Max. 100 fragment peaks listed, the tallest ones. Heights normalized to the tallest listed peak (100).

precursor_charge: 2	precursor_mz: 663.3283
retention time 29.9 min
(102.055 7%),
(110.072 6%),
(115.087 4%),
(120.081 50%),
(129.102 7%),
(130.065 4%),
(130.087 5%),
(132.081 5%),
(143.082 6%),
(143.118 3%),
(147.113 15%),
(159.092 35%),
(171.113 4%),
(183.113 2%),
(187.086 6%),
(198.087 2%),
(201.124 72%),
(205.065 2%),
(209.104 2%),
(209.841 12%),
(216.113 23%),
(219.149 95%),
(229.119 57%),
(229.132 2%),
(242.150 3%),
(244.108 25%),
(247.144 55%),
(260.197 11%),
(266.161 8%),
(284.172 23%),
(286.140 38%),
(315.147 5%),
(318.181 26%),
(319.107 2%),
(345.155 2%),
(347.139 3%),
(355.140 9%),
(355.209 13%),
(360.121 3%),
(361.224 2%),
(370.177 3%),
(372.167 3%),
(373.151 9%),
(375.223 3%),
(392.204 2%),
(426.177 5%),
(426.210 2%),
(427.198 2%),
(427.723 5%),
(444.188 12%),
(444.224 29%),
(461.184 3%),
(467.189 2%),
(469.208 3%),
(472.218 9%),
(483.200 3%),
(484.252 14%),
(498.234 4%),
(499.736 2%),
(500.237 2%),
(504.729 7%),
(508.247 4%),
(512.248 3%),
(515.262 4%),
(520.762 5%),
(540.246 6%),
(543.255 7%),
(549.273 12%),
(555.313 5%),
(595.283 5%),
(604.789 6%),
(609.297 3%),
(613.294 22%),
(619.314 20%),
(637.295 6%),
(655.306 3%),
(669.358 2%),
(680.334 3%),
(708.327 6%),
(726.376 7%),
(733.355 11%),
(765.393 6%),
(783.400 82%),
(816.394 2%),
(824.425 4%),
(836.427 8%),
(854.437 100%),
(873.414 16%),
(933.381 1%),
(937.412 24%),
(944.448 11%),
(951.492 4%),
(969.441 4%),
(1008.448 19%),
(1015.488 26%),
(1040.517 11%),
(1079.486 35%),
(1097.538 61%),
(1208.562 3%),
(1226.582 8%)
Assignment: VEGWAGIEEAHK (almost certain)
Theoretical neutral mass: 1324.6412 Da
Precursor error: +0.7 ppm
Explained intensity: 59%
From protein: Inorganic pyrophosphatase (ppa, Q0KDM7)
Position in protein: 153-164
Neutral mass: 1324.642 Da
Peaks accounted for: y8 = 854.437; y7 = 783.400; a2 = 201.124; y10 = 1097.538; b2 = 229.119; b3 = 286.140; imm(W) = 159.092; a4 = 444.224; internal GW = 244.108; y2 = 284.172; internal GW-CO = 216.113; y5 = 613.294; y1 = 147.113; y4 = 484.252; y3 = 355.209; y10++ = 549.273; internal EGWA = 444.188; y9 = 1040.517; internal EGW-H2O = 355.140; internal EGW = 373.151; b4 = 472.218; y11 = 1226.582; y8-H2O = 836.427; y2-H2O = 266.161; b5 = 543.255; y6 = 726.376; y1-H2O = 129.102; imm(E) = 102.055; y7-H2O = 765.393; imm(H) = 110.072; y11-H2O++ = 604.789; y8++ = 427.723; y1-NH3 = 130.087; internal GWA = 315.147; y9++ = 520.762; y5-H2O = 595.283; a5 = 515.262; internal GI = 171.113; internal AGI = 242.150; y9-NH3++ = 512.248; internal GI-CO = 143.118; internal GWAG = 372.167; y11-H2O = 1208.562; internal EEAH = 467.189; y7++ = 392.204; internal AH = 209.104
Likely also present: FVAAGM(ox)NPM(ox)DLK (2+), giving b2 = 247.144; y2 = 260.197; b3 = 318.181; y3 = 375.223; y5 = 619.314; y6 = 733.355; y8 = 937.412; y9 = 1008.448; y10 = 1079.486

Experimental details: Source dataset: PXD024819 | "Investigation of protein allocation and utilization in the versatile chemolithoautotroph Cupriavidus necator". Species sampled: Cupriavidus necator H16. Sample conditions: strain: H16 (DSM 428); genome: GCA_000009285.2; material: whole cells; setting: chemostat steady state; medium: minimal medium, ammonium limitation (fructose carbon source); dilution rate: 0.20 per hour. Digestion enzyme: trypsin. MS/MS on Q Exactive HF, fragmentation by HCD.